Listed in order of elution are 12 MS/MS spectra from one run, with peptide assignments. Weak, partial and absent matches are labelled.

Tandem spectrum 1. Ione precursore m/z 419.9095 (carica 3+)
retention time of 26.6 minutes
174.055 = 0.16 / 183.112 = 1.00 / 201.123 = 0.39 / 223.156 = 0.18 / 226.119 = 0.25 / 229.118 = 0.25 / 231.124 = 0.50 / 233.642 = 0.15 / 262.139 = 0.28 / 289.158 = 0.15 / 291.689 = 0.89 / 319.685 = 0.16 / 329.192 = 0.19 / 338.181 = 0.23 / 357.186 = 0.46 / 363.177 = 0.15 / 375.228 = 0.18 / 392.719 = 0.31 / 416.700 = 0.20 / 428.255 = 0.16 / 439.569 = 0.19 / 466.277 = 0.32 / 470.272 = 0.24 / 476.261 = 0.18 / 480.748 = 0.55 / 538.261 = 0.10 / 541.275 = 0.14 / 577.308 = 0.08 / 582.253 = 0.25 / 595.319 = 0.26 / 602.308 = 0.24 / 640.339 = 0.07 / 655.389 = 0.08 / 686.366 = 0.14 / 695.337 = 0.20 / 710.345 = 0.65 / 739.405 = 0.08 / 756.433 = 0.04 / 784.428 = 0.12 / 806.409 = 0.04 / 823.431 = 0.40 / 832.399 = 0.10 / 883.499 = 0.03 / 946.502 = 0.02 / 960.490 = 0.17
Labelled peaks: 262.139 y2, 319.685 b5-NH3++, 329.192 a3, 357.186 b3, 375.228 y3, 392.719 b6++, 470.272 b4, 655.389 b5, 756.433 a6, 784.428 b6, 883.499 b7
Putative peptide: RAELK(cam)EVLDK - medium
Neutral mass: 1256.707 Da

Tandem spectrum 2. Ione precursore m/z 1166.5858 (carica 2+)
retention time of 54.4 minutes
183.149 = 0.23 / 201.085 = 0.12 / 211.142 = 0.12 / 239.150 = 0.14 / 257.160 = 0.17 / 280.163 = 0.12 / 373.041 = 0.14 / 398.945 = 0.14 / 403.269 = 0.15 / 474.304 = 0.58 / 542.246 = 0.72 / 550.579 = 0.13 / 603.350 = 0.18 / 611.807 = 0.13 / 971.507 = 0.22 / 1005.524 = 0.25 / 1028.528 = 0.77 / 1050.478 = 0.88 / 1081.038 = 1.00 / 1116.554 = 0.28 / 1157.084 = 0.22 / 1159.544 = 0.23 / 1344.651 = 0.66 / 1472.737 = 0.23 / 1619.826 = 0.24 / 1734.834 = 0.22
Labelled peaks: 183.149 int(PL-CO), 201.085 int(AE), 211.142 int(PL), 257.160 y2-H2O, 403.269 y3, 474.304 y4, 542.246 int(PLSED), 603.350 y5, 971.507 y9, 1028.528 y10, 1081.038 y20++, 1116.554 y21++, 1157.084 prec-H2O++, 1344.651 y13, 1472.737 y14, 1619.826 y15, 1734.834 y16
Putative peptide: VAPLSEDFKGQMGPAAEEAKQK isolated at M+1 - high
Neutral mass: 2331.157 Da (M+1 peak) | Residues the ladder does not order: P3-E6, G10-M12, P14-E17, K20-K22

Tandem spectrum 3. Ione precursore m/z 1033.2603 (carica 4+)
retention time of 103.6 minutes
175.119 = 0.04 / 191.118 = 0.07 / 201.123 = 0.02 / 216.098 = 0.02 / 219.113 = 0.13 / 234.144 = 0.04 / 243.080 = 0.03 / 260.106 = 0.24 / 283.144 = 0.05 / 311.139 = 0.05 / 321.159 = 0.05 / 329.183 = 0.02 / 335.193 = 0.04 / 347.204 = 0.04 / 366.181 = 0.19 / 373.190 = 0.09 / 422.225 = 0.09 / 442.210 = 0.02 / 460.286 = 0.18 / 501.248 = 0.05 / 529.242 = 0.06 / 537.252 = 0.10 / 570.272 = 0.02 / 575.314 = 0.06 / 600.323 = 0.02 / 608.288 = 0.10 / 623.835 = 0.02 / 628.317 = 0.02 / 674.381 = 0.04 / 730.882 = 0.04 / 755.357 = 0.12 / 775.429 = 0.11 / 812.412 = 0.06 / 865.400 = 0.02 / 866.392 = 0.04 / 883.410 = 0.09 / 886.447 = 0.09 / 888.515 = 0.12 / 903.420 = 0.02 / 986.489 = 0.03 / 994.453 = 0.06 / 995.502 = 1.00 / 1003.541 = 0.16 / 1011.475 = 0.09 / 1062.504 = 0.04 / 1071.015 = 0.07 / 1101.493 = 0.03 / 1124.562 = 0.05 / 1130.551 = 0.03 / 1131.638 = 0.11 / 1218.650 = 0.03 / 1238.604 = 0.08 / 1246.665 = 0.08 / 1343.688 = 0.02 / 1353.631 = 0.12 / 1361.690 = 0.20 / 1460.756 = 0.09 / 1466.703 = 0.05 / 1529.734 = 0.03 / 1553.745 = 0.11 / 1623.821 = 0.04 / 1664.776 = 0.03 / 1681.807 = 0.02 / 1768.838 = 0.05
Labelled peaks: 175.119 y1, 755.357 b14++, 775.429 b7, 865.400 y7, 986.489 y18-H2O++, 995.502 y18++, 1062.504 b19-NH3++, 1071.015 b19++, 1353.631 b12
Putative peptide: HRPAVVDGTPC(cam)YVGRSDIC(cam)IAGIC(cam)RAVINGEILGM(diox)DR - very low
Neutral mass: 4129.012 Da

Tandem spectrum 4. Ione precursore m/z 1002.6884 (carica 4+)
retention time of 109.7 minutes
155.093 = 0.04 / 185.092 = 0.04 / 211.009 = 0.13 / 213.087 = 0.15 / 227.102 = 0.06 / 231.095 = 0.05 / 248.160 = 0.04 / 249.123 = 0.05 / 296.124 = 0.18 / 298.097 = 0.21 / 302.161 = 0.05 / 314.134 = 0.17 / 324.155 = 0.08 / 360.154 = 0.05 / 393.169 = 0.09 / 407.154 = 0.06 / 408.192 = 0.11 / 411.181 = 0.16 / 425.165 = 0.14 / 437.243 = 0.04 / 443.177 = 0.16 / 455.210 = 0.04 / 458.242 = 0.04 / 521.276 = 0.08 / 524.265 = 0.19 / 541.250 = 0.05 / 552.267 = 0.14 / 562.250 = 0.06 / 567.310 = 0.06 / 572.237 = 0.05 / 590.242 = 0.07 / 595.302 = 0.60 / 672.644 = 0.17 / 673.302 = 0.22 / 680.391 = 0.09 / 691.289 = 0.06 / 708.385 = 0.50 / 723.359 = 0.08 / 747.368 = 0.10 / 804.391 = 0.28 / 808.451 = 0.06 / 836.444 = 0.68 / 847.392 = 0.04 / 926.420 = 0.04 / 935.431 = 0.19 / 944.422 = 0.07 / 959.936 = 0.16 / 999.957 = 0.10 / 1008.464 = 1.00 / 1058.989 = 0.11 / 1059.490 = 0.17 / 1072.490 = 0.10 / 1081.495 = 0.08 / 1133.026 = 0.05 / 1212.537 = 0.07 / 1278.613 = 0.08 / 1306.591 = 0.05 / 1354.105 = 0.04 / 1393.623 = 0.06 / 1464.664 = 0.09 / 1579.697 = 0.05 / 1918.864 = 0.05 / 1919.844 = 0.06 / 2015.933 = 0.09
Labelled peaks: none made
Putative peptide: none found
Neutral mass: 4006.724 Da

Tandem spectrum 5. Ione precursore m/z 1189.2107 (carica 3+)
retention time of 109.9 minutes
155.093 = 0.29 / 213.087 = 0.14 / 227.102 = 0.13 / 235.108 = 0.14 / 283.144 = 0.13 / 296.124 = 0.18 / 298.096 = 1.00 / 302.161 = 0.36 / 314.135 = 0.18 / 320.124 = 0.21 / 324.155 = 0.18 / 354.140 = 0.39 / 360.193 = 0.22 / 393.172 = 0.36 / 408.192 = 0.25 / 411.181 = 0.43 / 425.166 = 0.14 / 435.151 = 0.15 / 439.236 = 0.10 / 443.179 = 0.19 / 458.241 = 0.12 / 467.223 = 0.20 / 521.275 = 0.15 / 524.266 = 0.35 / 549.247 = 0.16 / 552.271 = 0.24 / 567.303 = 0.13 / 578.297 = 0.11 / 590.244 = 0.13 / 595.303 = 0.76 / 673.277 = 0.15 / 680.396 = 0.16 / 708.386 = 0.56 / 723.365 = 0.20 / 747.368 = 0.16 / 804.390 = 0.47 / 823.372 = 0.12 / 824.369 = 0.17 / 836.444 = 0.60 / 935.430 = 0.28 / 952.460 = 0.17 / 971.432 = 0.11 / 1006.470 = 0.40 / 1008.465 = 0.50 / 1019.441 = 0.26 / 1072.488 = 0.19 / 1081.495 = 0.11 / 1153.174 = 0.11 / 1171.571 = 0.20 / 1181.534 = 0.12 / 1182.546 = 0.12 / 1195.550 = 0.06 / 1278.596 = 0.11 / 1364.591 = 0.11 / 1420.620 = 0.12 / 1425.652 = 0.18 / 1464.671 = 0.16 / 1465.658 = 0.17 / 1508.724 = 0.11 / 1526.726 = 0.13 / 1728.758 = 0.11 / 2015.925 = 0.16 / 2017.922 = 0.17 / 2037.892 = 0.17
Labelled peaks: 227.102 int(PE), 235.108 int(SF), 298.096 b2, 324.155 int(PPE), 393.172 b3-H2O, 408.192 y3, 411.181 b3, 458.241 b8-H2O++, 521.275 y4, 524.266 b4, 552.271 int(PPELD), 595.303 b5, 680.396 a6, 708.386 b6, 747.368 y6, 804.390 y7, 824.369 b14++, 836.444 b7, 935.430 y8, 1008.465 y18++, 1072.488 b9, 1420.620 y25-H2O++, 1464.671 y13, 2015.925 y18
Putative peptide: HC(cam)ILAIQPDTEFTPPELDASSFHMGPELC(cam)TK, carrying an aluminium ion in place of three protons (+23.958 Da) at an undetermined site - fairly high
Neutral mass: 3564.610 Da

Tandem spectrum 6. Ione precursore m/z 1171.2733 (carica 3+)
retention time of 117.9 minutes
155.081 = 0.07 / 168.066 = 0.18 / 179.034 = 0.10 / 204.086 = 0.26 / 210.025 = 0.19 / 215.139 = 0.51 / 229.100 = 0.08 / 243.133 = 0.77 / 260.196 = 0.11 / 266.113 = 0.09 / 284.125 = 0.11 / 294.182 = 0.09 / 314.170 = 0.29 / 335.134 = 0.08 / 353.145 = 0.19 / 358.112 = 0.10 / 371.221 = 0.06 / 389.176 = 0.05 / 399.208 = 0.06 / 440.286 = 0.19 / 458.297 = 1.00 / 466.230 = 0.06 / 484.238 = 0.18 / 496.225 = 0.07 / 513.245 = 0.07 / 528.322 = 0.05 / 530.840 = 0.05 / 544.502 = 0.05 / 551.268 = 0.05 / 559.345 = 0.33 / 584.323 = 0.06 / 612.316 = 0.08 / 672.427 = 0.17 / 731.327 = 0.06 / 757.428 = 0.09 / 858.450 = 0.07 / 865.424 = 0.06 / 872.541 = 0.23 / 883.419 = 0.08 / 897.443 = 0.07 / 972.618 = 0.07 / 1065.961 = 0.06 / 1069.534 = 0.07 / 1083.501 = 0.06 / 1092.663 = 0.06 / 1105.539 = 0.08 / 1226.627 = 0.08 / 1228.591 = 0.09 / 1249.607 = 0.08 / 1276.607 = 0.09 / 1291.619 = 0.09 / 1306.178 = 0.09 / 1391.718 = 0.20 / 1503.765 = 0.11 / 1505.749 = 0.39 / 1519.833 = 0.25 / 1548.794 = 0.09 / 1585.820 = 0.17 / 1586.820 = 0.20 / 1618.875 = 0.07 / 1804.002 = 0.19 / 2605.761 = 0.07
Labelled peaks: 215.139 a2, 229.100 int(PM), 243.133 b2, 260.196 y2, 314.170 b3, 399.208 int(PMGL), 440.286 y4-H2O, 458.297 y4, 484.238 b5-H2O, 513.245 int(PMGLN), 559.345 y5, 612.316 int(PMGLNV), 672.427 y6, 872.541 y8, 883.419 b17++, 1228.591 b12, 1391.718 y26++, 1519.833 y14, 1804.002 y17
Putative peptide: IEATSPMGLNVN(deam)LEHTGQVGFNTEVSILTPTLK - very low; IEATSPMGLNVNLEHTGQVGFNTEVSILTPTLK isolated at M+1 - very low; IEATSPMGLN(deam)VNLEHTGQVGFNTEVSILTPTLK - very low
Neutral mass: 3510.798 Da

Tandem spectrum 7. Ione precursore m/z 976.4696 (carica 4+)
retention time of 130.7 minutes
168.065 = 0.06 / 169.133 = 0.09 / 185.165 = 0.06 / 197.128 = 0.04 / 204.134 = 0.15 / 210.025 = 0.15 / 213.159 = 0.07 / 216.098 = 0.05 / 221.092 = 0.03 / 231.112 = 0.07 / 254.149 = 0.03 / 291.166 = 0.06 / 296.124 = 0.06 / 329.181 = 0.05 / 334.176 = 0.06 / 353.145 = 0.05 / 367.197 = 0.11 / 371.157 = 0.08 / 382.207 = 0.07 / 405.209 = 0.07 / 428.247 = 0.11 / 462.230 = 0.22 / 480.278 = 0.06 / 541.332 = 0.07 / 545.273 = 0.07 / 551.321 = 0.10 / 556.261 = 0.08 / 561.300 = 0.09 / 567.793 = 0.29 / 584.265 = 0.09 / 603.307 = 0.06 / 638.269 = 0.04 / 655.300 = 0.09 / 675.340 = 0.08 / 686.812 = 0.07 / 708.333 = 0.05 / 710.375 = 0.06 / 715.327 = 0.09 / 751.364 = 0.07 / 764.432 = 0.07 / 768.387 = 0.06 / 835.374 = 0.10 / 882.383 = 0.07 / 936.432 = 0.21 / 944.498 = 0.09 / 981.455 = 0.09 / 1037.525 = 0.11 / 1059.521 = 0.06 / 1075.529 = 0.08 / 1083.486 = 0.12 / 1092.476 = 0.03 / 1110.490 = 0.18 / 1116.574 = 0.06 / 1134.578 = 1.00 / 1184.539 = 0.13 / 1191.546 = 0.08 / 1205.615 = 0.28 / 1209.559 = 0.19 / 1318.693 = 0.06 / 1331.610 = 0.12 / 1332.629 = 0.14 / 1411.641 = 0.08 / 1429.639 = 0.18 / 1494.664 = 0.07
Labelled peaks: 185.165 a2, 204.134 y2, 213.159 b2, 254.149 int(PVG), 291.166 y3, 329.181 int(ITN), 371.157 int(PDTG), 382.207 int(PVGGA), 405.209 y4, 428.247 b4, 462.230 y5, 541.332 b5, 545.273 int(PVGGAY), 561.300 y6, 584.265 y11-NH3++, 675.340 y7, 710.375 b7-NH3, 835.374 y8, 1075.529 b10, 1083.486 y10, 1184.539 y11, 1331.610 y12, 1494.664 y13
Putative peptide: VITNIGEAYNPDTGVFTAPVGGAYYFTFTC(cam)NVGNSGK isolated at M+1 - fairly high
Neutral mass: 3901.849 Da (M+1 peak) | Residues the ladder does not order: V1-I2, T3-N4, G6-N10, P11-Y24, F28-T29, G36-K37

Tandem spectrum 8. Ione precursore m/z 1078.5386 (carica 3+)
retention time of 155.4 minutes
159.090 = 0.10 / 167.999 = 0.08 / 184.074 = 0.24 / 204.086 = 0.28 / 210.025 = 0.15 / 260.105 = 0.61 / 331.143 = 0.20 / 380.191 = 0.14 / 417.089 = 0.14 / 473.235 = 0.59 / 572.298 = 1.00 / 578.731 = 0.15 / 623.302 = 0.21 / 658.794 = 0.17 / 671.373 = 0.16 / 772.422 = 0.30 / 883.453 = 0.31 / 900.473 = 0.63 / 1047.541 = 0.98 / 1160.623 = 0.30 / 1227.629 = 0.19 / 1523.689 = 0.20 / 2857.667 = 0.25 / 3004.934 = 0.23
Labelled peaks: 260.105 b2, 331.143 b3, 473.235 y4, 572.298 y5, 623.302 b11++, 671.373 y6, 772.422 y7, 883.453 y8-NH3, 900.473 y8, 1047.541 y9, 1160.623 y10
Putative peptide: MQAQFKPLADDLQAQMEQLFQTVVD(-h2o)QTK - very low; MQAQFKPLADDLQAQMEQLFQTVVDQT(-h2o)K - very low
The fragments leave the site open.
Neutral mass: 3232.594 Da

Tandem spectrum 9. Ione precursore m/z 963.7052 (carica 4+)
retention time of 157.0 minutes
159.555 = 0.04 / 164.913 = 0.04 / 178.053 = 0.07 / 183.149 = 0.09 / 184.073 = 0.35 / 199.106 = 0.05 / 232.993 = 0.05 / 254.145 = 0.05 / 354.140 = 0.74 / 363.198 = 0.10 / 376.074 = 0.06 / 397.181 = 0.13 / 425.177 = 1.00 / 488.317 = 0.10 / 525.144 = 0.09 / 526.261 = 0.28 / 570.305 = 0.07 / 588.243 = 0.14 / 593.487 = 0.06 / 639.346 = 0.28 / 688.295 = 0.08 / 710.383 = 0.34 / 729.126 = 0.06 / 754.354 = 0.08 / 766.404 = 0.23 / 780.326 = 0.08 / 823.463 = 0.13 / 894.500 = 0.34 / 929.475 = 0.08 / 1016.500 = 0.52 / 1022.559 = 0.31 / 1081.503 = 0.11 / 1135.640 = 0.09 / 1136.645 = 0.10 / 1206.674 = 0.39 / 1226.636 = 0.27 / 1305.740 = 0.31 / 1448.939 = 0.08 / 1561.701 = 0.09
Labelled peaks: 488.317 y4, 766.404 y6, 929.475 y7, 1016.500 y8, 1226.636 y10
Putative peptide: YVYTATSGMPDFPEFM(ox)TVGLVN(deam)GEPISYYDSIIR isolated at M+2 - low
Neutral mass: 3850.792 Da (M+2 peak)

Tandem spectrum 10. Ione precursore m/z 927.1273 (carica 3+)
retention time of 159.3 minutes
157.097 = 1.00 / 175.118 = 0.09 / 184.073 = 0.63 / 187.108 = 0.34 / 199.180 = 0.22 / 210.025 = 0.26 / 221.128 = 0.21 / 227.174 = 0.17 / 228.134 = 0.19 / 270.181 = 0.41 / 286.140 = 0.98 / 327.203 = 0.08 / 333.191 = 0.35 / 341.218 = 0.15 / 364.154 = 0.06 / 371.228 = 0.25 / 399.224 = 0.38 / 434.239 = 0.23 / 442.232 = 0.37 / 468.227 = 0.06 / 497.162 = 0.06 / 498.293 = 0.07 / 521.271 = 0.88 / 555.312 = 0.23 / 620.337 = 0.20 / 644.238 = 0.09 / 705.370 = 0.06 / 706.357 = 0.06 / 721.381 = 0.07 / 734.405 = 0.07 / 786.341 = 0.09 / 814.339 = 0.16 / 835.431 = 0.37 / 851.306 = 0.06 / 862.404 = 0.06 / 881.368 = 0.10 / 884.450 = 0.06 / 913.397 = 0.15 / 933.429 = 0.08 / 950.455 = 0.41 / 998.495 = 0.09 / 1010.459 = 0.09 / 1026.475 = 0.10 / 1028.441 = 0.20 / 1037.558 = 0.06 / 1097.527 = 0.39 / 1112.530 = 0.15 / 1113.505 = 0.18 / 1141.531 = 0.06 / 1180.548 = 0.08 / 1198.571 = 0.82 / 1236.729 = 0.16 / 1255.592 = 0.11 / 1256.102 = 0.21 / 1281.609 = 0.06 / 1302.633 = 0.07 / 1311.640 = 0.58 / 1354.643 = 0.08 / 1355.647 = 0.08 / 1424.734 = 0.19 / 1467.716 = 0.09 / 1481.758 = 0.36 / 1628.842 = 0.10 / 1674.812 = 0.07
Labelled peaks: none made
Putative peptide: unknown
Neutral mass: 2778.360 Da

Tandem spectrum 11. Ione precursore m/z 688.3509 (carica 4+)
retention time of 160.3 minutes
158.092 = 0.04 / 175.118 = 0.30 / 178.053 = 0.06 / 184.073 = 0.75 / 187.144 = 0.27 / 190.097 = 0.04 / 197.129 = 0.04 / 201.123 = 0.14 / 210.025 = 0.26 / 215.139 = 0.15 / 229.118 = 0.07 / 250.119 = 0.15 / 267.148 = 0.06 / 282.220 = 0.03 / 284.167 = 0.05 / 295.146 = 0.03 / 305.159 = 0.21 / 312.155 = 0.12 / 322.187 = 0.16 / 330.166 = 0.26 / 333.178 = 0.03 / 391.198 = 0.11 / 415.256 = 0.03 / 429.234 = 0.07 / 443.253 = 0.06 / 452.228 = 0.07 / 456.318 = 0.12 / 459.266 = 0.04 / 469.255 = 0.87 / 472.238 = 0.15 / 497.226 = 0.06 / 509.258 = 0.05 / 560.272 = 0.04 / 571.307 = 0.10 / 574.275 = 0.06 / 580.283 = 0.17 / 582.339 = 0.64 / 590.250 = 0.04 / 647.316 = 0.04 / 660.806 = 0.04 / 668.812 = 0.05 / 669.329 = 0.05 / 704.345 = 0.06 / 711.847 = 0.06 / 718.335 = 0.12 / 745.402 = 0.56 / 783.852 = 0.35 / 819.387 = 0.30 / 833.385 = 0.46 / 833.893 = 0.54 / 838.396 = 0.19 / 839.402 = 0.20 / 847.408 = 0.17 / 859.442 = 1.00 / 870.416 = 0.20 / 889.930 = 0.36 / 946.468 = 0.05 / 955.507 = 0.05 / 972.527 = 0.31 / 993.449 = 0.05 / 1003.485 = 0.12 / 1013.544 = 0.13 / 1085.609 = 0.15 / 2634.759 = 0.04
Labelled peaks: 158.092 y1-NH3, 175.118 y1, 187.144 a2, 197.129 b2-H2O, 201.123 int(DI-CO), 215.139 b2, 229.118 int(DI), 267.148 int(FF-CO), 295.146 int(FF), 305.159 y2-NH3, 312.155 b3-H2O, 322.187 y2, 330.166 b3, 391.198 int(INY), 415.256 a4, 429.234 int(TDIV), 443.253 b4, 452.228 y3-NH3, 469.255 y3, 472.238 int(KDLD), 582.339 y4, 718.335 b13++, 745.402 y5, 783.852 b14++, 833.385 b15++, 833.893 b15++ iso1, 859.442 y6, 889.930 b16++, 946.468 b17++, 955.507 y7-NH3, 972.527 y7, 1003.485 b18++, 1013.544 b9, 1085.609 y8
Putative peptide: ITDIVKDLDPDTAMVLINYIFFR plus a calcium ion in place of two protons (+37.947 Da), site not determined - fairly high
From protein: Alpha-1-antitrypsin homolog (LOC106608112, A0A1S3SAE4) | Protein positions: 201-223 | Neutral mass: 2749.374 Da

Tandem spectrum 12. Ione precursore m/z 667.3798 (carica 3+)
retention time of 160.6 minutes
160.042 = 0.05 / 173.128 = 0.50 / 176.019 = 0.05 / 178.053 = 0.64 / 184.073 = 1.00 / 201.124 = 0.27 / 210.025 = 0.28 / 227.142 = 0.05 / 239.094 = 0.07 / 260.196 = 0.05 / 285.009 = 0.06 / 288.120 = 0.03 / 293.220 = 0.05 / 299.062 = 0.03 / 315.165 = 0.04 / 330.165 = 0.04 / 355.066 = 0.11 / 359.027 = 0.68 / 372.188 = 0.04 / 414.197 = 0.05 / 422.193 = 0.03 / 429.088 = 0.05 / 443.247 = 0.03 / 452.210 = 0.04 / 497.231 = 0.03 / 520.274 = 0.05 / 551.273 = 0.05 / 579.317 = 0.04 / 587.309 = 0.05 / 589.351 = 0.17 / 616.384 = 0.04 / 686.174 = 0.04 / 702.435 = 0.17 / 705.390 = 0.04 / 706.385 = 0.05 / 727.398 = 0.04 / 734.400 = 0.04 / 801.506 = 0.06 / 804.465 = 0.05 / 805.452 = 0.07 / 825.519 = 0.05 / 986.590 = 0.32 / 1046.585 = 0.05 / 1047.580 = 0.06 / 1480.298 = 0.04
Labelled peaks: 173.128 a2, 201.124 b2, 260.196 y2, 288.120 int(ADT), 315.165 int(INS), 330.165 int(LSE), 372.188 int(NSIG), 443.247 int(LSEL), 587.309 b6, 589.351 y5, 702.435 y6, 801.506 y7, 986.590 y10
Putative peptide: SLADTVINSIGGAVLSELIK - fairly high
From protein: Complement C3 (LOC106569365, A0A1S3LZ12) | Protein positions: 970-989 | Neutral mass: 1999.118 Da | Residues the ladder does not order: S1-L2, A3-V6, I7-I10, G11-A13, S16-L18, I19-K20

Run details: The sample comes from Salmo salar. Recorded for this sample: material: blood plasma. enzyme=trypsin. Acquired on Q Exactive.